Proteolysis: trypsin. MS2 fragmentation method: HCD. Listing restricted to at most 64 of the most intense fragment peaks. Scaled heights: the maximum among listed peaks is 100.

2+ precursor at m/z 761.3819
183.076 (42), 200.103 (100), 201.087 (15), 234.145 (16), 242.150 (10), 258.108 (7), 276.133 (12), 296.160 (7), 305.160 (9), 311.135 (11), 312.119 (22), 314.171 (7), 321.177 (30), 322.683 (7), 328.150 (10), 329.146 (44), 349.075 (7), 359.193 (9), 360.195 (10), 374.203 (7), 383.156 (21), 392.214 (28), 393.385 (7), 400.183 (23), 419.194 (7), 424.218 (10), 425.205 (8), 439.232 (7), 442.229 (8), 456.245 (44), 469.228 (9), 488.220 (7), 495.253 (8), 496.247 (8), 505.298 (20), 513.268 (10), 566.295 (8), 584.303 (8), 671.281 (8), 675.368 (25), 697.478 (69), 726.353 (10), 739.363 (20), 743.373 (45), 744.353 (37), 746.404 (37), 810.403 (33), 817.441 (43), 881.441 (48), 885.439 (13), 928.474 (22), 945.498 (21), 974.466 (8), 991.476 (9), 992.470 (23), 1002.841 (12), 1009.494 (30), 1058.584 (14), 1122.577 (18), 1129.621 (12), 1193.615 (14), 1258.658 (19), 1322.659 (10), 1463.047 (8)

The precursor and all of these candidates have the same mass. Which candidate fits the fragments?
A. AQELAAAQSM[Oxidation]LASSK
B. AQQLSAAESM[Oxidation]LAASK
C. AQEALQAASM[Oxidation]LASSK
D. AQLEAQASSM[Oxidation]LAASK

Choose C, AQEALQAASM[Oxidation]LASSK.

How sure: 0.99
Assigned peaks: 183.076 b2-NH3; 200.103 b2; 201.087 int(EA); 234.145 y2; 242.150 int(LQ); 258.108 int(QE); 296.160 int(EAL-H2O); 311.135 b3-H2O; 312.119 b3-NH3; 314.171 int(EAL); 321.177 y3; 329.146 b3; 359.193 int(LASS); 374.203 y4-H2O; 383.156 b4-NH3; 392.214 y4; 400.183 b4; 419.194 int(ASM[Oxidation]L); 442.229 int(QEAL); 495.253 b5-H2O; 505.298 y5; 513.268 b5; 675.368 y7-CH4SO; 739.363 y7; 746.404 y8-CH4SO; 810.403 y8; 817.441 y9-CH4SO; 881.441 y9; 945.498 y10-CH4SO; 992.470 y10-NH3; 1009.494 y10; 1058.584 y11-CH4SO; 1122.577 y11; 1129.621 y12-CH4SO; 1193.615 y12; 1258.658 y13-CH4SO; 1322.659 y13